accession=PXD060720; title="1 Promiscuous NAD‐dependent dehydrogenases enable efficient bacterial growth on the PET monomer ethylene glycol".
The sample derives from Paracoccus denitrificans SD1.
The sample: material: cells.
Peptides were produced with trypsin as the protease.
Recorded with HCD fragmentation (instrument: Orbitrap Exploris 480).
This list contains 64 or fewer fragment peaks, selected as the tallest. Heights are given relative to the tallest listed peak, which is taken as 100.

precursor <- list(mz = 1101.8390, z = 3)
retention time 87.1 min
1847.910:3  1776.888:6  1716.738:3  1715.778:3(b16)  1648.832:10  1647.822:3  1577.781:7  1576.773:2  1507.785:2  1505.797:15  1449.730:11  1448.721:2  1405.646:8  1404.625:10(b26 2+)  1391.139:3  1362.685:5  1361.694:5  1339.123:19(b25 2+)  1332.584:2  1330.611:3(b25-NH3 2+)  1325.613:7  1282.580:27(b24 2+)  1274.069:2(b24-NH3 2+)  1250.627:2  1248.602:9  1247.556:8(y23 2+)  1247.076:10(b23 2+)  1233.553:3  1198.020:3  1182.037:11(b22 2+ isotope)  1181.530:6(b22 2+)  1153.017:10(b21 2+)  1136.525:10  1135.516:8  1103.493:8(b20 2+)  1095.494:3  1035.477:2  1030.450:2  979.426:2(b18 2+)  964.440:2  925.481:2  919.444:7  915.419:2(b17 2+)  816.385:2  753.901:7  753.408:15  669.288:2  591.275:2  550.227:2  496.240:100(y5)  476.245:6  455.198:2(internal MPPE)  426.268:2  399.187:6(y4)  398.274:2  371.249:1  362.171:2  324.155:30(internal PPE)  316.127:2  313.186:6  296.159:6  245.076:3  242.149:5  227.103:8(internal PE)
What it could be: {"VAGFNTYGEQHSGMHVNQTFVGMALMPPEPG": "high, 90%"}
Mods: none
Monoisotopic mass: 3302.4947 Da
Precursor error: +0.1 ppm
Explained intensity: 56%
Cleavages seen: 12 of 30
Protein match: GfdT (Pden_2353, A1B4J9)
Protein positions: 363-393
Protein's organism: Paracoccus denitrificans